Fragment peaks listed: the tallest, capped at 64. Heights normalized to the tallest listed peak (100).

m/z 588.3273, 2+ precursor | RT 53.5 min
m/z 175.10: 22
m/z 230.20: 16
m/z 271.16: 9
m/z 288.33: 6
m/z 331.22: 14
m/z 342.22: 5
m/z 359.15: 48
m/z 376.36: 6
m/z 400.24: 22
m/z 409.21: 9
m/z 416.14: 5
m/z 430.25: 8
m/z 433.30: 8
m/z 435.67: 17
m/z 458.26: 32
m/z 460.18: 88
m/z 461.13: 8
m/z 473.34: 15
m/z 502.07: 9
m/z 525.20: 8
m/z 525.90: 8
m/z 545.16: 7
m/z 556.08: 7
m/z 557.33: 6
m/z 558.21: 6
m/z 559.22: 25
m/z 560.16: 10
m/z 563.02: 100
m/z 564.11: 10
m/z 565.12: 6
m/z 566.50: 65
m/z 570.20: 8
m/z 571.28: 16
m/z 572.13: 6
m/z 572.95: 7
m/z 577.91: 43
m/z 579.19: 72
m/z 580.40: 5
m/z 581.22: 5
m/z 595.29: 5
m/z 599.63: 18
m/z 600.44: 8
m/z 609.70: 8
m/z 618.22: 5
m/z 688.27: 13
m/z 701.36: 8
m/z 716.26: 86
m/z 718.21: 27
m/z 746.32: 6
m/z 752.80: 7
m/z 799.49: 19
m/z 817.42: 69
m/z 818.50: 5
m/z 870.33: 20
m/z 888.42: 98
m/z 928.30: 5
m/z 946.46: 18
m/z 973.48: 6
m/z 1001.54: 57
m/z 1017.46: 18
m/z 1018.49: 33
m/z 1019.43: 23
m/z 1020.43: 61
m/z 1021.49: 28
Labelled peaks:
- y(1), 175.10
- y(2), 288.33
- y(4), 460.18
- y(6), 718.21
- y(7), 817.42
- y(7)^2+, 409.21
- b(2), 458.26
- b(4), 716.26
- b(6), 888.42
- b(7), 1001.54
- y(2)-NH3, 271.16
- y(3)-NH3, 342.22
- y(5)-H2O, 571.28
- y(6)-NH3, 701.36
- y(7)-H2O^2+, 400.24
- b(6)-H2O, 870.33
- a(1), 331.22
- a(2), 430.25
- a(3), 559.22
- a(7), 973.48
- b(1) or y(3), 359.15
- y(7)-H2O or b(5)-H2O, 799.49
- prec-H2O^2+, 579.19
- y(4) iso1, 461.13
- y(5)-H2O iso1, 572.13
- y(7) iso1, 818.50
Peptide candidates:
#1 [TMT6plex]-EVEETAIR 99%
Formula: C47[13C]4H87N12[15N]O18
Monoisotopic mass: 1174.6397 Da
Precursor mass error: +0.3 ppm
Bonds covered: 5 of 7
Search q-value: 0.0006
Protein match: Dynein heavy chain 1 (PAPYR_1981, A0ABQ8UXC6)
Species: Paratrimastix pyriformis

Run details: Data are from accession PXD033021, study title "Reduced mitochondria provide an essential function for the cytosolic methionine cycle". Sample organism: Paratrimastix pyriformis. Recorded for this sample: material: cells; tmt channels: differential centrifugation subcellular fractions (LOPIT). Proteins were subjected to digestion with trypsin. The fragmentation method was CID, and the measurements were made on Orbitrap Fusion. Low-resolution MS/MS; allow 0.5 m/z on fragment masses.